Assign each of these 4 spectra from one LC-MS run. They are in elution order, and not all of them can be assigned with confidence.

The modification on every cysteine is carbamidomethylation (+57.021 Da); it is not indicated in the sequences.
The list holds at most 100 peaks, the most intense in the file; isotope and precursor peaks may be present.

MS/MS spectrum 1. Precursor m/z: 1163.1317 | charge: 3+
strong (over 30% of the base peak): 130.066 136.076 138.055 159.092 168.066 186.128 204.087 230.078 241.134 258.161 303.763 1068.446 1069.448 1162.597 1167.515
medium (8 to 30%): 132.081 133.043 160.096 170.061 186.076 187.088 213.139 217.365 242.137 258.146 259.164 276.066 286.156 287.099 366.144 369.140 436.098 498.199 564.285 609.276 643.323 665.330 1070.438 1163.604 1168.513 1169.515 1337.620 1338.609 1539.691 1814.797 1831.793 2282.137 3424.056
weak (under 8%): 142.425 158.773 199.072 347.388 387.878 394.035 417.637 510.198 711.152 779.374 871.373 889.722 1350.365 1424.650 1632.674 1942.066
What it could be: {"WVNDGVCDCCDGTDEYNSGIVCENTCKEK selected as M+3": "possible, 60%", "WVNDGVCDCCDGTDEYN(+0.98)SGIVCENTCKEK selected as M+2": "unlikely, 25%"}
Precursor neutral mass: 3486.373 Da (M+3 peak)
Peak assignments for the first candidate: y2-NH3++ 130.07, C(cam) immonium 133.04, Y immonium 136.08, W immonium 159.09, W immonium M+1 160.10, y2-H2O+ 258.15, a2+ 258.16, a2+ M+1 259.16, b2+ 286.16, int. NDG 287.10, int. CDC 436.10, b4-NH3+ 498.20, y4+ 564.29, y5+ 665.33, y6+ 779.37, y8+ 1068.45, y8+ M+1 1069.45, y9+ 1167.52, y9+ M+1 1168.51, y9+ M+2 1169.52, y11+ 1337.62, y12+ 1424.65

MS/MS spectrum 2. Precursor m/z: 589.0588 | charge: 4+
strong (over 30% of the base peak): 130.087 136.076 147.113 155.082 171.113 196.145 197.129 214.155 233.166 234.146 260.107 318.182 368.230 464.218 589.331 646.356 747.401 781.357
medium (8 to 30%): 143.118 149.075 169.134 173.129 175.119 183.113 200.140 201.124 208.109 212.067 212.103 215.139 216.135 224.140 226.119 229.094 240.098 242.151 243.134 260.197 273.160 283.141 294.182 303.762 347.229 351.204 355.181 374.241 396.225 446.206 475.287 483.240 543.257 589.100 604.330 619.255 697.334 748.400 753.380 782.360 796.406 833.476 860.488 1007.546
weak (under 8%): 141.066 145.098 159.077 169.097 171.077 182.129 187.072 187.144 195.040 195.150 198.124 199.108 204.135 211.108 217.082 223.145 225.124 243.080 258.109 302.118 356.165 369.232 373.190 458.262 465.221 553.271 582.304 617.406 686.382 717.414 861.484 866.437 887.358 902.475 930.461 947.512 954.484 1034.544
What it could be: {"QIMQVDEHARPQTTLEQLSK selected as M+1": "confident, 99%"}
Precursor neutral mass: 2352.206 Da (M+1 peak)
Peak assignments: y1-NH3+ 130.09, y1+ 147.11, a2+ 214.16, y2-H2O+ 216.14, b2-H2O+ 224.14, b2-NH3+ 225.12, y2+ 234.15, b2+ 242.15, y3+ 347.23, b3-H2O+ 355.18, b3-NH3+ 356.17, b3+ 373.19, y4-NH3+ 458.26, y4+ 475.29, b4-H2O+ 483.24, b5-H2O+ 582.30, y5+ 604.33, y12++ 686.38, b6-H2O+ 697.33, y6+ 717.41, y8-NH3+ 902.48, b16-H2O++ 930.46

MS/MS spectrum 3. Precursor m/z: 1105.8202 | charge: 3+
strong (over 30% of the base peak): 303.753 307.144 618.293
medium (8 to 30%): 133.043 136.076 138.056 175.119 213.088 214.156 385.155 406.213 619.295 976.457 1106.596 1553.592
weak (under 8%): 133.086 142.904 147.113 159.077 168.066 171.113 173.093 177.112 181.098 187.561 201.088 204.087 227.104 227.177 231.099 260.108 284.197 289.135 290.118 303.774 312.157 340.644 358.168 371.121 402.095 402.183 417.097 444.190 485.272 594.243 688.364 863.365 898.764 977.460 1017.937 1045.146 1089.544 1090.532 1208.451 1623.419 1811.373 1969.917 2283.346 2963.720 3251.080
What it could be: {"QICPYGSGIIVAIDDSAVDMDECGEPDVCK selected as M+2": "probable, 90%"}
Precursor neutral mass: 3314.439 Da (M+2 peak)
Peak assignments: C(cam) immonium 133.04, Y immonium 136.08, y1+ 147.11, int. SA 159.08, int. GI 171.11, int. PD 213.09, a2+ 214.16, int. EP 227.10, int. II 227.18, int. VC 260.11, int. GII 284.20, y2-H2O+ 289.14, y2-NH3+ 290.12, y2+ 307.14, int. PDV 312.16, b3-NH3+ 385.16, b3+ 402.18, y3+ 406.21, y5+ 618.29, y5+ M+1 619.30, b8+ 863.37, b9+ 976.46, b9+ M+1 977.46, b10+ 1089.54, y10+ 1208.45, y13+ 1553.59

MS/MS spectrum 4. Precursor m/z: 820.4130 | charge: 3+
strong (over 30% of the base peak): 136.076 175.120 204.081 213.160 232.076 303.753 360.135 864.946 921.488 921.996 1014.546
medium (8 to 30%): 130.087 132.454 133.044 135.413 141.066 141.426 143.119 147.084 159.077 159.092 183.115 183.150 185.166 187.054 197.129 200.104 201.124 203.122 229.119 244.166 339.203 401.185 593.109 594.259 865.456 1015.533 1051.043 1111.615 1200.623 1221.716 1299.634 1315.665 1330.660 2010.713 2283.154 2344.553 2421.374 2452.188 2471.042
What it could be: {"CAQAWLSNQAAELERELEALR selected as M+1": "probable, 90%"}
Precursor neutral mass: 2458.217 Da (M+1 peak)
Peak assignments: a1+ 133.04, W immonium 159.09, y1+ 175.12, int. LS-H2O 183.12, int. AQ 200.10, int. LS 201.12, a2+ 204.08, b2+ 232.08, b3+ 360.14, y15++ 864.95, y16++ 921.49, y16++ M+1 922.00, y17++ 1014.55, y8+ 1015.53, y9-NH3+ 1111.62

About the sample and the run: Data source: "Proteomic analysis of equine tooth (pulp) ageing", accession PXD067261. The biological source of the sample is Equus caballus. Digestion was done with trypsin. Source instrument: Q Exactive HF.